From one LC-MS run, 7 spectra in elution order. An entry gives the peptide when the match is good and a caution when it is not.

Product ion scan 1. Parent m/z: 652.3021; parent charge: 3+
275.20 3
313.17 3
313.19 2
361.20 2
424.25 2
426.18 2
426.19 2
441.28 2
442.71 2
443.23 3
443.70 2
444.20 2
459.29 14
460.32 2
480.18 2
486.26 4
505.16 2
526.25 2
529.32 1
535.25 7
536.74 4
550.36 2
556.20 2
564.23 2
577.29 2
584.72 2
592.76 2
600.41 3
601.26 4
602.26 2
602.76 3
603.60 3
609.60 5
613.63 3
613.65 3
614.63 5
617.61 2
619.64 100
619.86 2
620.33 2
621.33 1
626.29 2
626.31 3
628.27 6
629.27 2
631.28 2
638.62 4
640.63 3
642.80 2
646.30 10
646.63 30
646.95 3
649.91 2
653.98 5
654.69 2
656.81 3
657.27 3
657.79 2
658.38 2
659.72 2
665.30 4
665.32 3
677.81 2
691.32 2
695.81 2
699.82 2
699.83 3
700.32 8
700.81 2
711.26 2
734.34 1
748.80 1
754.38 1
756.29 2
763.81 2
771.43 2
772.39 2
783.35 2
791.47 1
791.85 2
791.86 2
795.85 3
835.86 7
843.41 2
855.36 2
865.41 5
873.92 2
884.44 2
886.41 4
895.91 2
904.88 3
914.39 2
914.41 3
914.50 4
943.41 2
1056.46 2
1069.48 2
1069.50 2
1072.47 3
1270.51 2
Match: none found

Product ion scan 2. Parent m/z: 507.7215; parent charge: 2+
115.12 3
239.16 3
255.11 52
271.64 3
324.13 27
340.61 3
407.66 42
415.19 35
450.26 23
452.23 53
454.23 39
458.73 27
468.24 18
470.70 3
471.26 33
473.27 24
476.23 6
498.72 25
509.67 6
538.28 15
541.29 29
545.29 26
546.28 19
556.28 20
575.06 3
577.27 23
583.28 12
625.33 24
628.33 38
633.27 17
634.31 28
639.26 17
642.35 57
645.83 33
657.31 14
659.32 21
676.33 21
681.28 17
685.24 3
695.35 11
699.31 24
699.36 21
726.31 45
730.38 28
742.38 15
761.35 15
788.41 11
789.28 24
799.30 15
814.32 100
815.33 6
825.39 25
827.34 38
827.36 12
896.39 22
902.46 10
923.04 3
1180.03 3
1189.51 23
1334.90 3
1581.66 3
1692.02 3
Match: not identified

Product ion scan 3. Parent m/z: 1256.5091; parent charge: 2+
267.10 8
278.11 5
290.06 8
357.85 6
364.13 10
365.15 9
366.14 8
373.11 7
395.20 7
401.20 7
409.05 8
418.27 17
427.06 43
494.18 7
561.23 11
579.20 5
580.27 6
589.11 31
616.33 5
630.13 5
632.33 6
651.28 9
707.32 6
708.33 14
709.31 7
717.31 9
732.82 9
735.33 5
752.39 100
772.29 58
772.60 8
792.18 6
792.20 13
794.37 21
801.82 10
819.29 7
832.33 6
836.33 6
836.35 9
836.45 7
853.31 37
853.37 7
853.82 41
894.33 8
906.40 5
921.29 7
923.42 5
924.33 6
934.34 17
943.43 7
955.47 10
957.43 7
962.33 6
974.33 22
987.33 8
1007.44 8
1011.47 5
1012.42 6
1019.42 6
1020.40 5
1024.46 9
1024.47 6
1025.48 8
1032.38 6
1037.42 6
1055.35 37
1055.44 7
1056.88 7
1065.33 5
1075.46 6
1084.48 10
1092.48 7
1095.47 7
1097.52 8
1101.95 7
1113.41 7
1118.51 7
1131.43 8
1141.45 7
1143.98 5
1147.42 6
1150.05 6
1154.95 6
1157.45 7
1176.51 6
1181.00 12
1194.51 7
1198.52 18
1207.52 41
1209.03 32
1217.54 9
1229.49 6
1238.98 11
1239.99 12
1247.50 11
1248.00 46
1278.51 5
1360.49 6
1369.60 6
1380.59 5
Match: not identified

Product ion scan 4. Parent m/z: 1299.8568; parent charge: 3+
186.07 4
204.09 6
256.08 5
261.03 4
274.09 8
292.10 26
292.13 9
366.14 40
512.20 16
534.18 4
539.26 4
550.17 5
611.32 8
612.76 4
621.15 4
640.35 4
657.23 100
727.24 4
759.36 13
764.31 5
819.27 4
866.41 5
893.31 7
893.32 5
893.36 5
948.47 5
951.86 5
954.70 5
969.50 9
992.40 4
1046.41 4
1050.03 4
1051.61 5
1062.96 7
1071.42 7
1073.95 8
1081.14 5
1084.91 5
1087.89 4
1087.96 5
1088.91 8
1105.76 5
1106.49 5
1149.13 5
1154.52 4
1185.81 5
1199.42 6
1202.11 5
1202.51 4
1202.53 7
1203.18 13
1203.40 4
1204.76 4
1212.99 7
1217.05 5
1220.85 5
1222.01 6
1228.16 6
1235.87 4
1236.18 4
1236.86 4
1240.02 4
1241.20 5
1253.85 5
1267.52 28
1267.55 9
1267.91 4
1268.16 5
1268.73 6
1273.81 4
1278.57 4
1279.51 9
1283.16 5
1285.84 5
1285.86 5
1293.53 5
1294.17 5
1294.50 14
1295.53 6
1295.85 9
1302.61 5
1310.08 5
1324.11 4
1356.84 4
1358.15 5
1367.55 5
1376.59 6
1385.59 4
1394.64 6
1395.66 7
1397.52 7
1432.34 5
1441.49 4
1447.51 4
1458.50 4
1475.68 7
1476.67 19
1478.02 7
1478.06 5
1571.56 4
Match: unknown

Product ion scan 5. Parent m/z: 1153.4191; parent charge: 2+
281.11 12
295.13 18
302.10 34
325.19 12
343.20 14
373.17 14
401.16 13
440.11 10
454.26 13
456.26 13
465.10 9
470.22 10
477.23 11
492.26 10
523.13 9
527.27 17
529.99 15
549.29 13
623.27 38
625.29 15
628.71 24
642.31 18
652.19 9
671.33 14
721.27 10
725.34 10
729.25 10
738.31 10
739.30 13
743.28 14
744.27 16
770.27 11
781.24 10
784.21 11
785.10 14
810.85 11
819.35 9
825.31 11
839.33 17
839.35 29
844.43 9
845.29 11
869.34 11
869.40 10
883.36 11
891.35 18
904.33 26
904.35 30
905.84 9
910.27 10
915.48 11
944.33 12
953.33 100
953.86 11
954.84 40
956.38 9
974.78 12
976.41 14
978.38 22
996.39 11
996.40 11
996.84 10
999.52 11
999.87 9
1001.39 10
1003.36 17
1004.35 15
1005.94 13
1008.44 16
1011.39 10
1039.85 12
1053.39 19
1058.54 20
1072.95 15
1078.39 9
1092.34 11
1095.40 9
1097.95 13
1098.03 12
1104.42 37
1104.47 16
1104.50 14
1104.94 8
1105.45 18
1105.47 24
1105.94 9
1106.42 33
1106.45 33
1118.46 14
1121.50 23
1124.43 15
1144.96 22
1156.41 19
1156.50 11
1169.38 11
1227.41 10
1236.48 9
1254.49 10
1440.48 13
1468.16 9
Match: not identified

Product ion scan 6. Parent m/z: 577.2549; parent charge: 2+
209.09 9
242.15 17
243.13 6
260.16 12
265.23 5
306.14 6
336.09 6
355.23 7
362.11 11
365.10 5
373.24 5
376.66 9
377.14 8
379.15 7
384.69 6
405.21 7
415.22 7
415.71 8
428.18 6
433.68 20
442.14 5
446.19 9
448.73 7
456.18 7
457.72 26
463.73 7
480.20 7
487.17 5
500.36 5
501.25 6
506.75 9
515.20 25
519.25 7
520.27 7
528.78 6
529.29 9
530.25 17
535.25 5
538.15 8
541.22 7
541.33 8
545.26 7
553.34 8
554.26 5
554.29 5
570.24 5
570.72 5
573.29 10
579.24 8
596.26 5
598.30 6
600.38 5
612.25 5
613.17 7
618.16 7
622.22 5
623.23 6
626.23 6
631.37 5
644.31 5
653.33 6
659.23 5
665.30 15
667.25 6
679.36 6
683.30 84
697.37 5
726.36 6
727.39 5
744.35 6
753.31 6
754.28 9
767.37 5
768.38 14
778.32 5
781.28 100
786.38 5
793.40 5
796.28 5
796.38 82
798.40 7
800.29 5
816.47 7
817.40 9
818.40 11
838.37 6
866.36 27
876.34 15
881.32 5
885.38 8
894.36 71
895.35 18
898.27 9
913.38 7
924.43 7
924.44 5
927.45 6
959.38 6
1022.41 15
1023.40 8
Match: not identified

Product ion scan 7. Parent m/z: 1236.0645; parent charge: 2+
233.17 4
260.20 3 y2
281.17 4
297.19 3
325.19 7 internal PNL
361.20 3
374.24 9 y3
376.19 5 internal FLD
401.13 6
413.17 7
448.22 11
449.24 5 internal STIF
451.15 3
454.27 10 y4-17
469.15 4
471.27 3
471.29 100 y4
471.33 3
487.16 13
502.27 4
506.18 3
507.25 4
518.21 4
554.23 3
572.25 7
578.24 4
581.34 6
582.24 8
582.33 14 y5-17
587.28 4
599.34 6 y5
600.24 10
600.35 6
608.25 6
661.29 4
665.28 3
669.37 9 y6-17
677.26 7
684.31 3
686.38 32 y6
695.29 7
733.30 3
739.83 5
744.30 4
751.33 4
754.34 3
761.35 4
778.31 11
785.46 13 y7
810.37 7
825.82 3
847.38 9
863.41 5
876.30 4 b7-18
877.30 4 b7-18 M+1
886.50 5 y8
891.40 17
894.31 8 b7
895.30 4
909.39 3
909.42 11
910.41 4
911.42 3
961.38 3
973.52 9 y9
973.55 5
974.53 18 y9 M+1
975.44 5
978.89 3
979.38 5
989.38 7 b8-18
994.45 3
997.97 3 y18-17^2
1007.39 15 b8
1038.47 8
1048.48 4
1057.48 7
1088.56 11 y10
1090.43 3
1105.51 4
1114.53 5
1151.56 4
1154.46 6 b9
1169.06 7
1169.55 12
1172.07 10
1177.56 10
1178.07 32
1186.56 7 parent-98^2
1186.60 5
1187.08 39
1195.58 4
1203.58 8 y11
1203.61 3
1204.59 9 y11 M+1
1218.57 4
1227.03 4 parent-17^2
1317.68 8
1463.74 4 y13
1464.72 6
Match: KY[+79.9663]SSC[+57.0215]STIFLDDSTVSQPNLK via the M+1 peak
Certainty: good, 90%
Molecular formula: C103H165N26O40PS

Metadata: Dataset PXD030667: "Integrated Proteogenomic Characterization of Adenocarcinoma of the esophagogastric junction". Sample: Homo sapiens. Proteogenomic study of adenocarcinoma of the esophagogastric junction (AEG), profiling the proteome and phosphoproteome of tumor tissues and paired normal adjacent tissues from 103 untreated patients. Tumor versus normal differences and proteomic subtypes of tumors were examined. Enzyme: trypsin. Acquired on autoflex.